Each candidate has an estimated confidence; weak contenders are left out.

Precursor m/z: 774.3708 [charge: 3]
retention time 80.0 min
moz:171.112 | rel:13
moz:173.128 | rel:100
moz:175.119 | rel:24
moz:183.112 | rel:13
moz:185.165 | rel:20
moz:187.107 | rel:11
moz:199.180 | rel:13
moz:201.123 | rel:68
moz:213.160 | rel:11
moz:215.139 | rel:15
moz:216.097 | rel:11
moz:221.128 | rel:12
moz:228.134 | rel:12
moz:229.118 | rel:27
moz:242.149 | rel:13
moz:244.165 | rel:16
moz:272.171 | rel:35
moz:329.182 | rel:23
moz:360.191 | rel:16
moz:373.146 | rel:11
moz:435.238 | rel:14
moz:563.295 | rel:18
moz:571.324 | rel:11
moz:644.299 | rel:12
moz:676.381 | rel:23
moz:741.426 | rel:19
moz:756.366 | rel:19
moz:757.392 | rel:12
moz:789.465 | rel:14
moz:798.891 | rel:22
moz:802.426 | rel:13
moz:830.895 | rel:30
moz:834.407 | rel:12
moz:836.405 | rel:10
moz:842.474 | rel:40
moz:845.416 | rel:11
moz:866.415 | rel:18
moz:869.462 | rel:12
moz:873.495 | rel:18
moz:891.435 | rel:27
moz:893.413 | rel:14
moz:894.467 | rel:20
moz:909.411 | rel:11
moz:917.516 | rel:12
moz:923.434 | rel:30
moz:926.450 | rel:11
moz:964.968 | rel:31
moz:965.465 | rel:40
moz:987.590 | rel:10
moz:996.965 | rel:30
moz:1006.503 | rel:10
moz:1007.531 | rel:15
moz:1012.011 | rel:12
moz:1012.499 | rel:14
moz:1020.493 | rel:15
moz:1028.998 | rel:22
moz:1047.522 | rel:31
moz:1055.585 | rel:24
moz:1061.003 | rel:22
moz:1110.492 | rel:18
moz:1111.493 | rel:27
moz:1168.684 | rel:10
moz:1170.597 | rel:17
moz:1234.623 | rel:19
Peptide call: SIQFNAPEFSNM(+15.99)QLIQYPR, carrying a sodium ion in place of a proton (+21.982 Da) at an undetermined site, probability 0.90
Protein match: Uncharacterized protein (A0A7M7Q3P4) | Taxon: Nasonia vitripennis | Measured neutral mass: 2320.091 Da
Peak assignments:
moz:171.112 | rel:13 | annotation:none
moz:173.128 | rel:100 | annotation:a2+
moz:175.119 | rel:24 | annotation:y1+
moz:183.112 | rel:13 | annotation:b2-H2O+
moz:185.165 | rel:20 | annotation:none
moz:187.107 | rel:11 | annotation:none
moz:199.180 | rel:13 | annotation:none
moz:201.123 | rel:68 | annotation:b2+
moz:213.160 | rel:11 | annotation:none
moz:215.139 | rel:15 | annotation:none
moz:216.097 | rel:11 | annotation:none
moz:221.128 | rel:12 | annotation:none
moz:228.134 | rel:12 | annotation:none
moz:229.118 | rel:27 | annotation:none
moz:242.149 | rel:13 | annotation:IQ internal
moz:244.165 | rel:16 | annotation:none
moz:272.171 | rel:35 | annotation:y2+
moz:329.182 | rel:23 | annotation:b3+
moz:360.191 | rel:16 | annotation:none
moz:373.146 | rel:11 | annotation:none
moz:435.238 | rel:14 | annotation:y3+
moz:563.295 | rel:18 | annotation:y4+
moz:571.324 | rel:11 | annotation:none
moz:644.299 | rel:12 | annotation:b6-NH3+
moz:676.381 | rel:23 | annotation:y5+
moz:741.426 | rel:19 | annotation:none
moz:756.366 | rel:19 | annotation:none
moz:757.392 | rel:12 | annotation:none
moz:789.465 | rel:14 | annotation:y6+
moz:798.891 | rel:22 | annotation:y13-CH4SO++
moz:802.426 | rel:13 | annotation:none
moz:830.895 | rel:30 | annotation:y13++
moz:834.407 | rel:12 | annotation:none
moz:836.405 | rel:10 | annotation:none
moz:842.474 | rel:40 | annotation:none
moz:845.416 | rel:11 | annotation:none
moz:866.415 | rel:18 | annotation:y14++
moz:869.462 | rel:12 | annotation:none
moz:873.495 | rel:18 | annotation:none
moz:891.435 | rel:27 | annotation:y15-CH4SO++
moz:893.413 | rel:14 | annotation:none
moz:894.467 | rel:20 | annotation:none
moz:909.411 | rel:11 | annotation:b8+
moz:917.516 | rel:12 | annotation:y7+
moz:923.434 | rel:30 | annotation:y15++
moz:926.450 | rel:11 | annotation:none
moz:964.968 | rel:31 | annotation:y16-CH4SO++
moz:965.465 | rel:40 | annotation:y16-CH4SO++ 13C
moz:987.590 | rel:10 | annotation:none
moz:996.965 | rel:30 | annotation:y16++
moz:1006.503 | rel:10 | annotation:none
moz:1007.531 | rel:15 | annotation:none
moz:1012.011 | rel:12 | annotation:none
moz:1012.499 | rel:14 | annotation:none
moz:1020.493 | rel:15 | annotation:none
moz:1028.998 | rel:22 | annotation:y17-CH4SO++
moz:1047.522 | rel:31 | annotation:y8-NH3+
moz:1055.585 | rel:24 | annotation:none
moz:1061.003 | rel:22 | annotation:y17++
moz:1110.492 | rel:18 | annotation:none
moz:1111.493 | rel:27 | annotation:none
moz:1168.684 | rel:10 | annotation:none
moz:1170.597 | rel:17 | annotation:none
moz:1234.623 | rel:19 | annotation:none

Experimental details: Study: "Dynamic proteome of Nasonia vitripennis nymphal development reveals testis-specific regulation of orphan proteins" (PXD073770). This one is from Nasonia vitripennis. Digestion enzyme: trypsin. Instrument used: Q Exactive HF.